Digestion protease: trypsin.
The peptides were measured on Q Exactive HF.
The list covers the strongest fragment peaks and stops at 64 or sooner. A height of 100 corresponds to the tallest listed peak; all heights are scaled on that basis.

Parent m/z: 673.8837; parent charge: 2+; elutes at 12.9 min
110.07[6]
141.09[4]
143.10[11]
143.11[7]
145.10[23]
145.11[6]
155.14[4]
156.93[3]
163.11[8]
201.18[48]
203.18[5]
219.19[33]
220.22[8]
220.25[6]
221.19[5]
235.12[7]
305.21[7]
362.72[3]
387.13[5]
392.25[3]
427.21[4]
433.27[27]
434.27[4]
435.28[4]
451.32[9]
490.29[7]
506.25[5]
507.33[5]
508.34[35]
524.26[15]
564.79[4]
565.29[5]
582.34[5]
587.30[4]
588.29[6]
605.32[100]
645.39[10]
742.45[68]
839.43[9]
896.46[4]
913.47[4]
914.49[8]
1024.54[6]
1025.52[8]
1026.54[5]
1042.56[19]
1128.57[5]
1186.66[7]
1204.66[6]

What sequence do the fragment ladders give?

The uncharged mass of the precursor at m/z 673.8837 (2+) is 1345.753 Da.

Here is the y series, read from the C-terminus and starting from water plus a proton (19.018):
y1 451.32: +432.30 = K(+304.21)
y2 508.34: +57.02 = G
y3 645.39: +137.05 = H
y4 742.45: +97.06 = P
y6 914.49: +172.04 = possibly D + G (order not shown)
Interval from the last y ion to the full peptide (MH+): 432.27 = Q with the terminal +304.21

b ions in order from the N-terminus, measured from a proton (1.007):
b1 433.27: +432.26 = Q with the terminal +304.21
b2 490.29: +57.02 = G
b3 605.32: +115.03 = D
b5 839.43: +234.11 = possibly A + Y, or F + S, or H + P (order not shown)
b6 896.46: +57.03 = G
From the final b ion to the full peptide (MH+, water subtracted): 432.29 = K(+304.21)

The peptide comes out as (itraq8)-QGDPHGK(itraq8), calculated mass 1345.756 Da.

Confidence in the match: high, 98%
Explained peaks: {"b3": 605.32, "y4": 742.45, "y2": 508.34, "b1": 433.27, "y3": 645.39, "y1": 451.32, "b5": 839.43, "y6": 914.49, "internal-PH": 235.12, "cleaved tag": 305.21, "b2": 490.29, "immonium H": 110.07, "b3-NH3": 588.29, "b6": 896.46, "b3-H2O": 587.30}